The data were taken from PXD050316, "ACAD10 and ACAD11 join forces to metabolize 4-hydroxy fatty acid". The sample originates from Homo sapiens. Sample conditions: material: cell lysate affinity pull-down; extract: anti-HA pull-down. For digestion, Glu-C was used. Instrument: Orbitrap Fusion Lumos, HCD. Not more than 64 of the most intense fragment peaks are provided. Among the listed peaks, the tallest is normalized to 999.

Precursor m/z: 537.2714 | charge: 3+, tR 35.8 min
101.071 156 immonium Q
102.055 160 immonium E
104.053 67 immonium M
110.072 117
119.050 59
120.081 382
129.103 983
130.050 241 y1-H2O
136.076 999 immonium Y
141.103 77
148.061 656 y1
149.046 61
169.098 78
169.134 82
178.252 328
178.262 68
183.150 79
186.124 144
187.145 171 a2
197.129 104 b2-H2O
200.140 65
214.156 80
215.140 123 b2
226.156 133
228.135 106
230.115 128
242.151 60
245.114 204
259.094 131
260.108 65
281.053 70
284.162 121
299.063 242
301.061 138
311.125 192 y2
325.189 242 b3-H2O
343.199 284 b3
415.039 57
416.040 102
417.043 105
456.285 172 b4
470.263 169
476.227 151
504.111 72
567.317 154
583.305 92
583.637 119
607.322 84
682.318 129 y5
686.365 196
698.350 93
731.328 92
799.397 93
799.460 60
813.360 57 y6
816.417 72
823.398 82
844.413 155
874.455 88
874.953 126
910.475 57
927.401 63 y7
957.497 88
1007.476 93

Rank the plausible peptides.
LTQLLNNMRSQYE (0.99)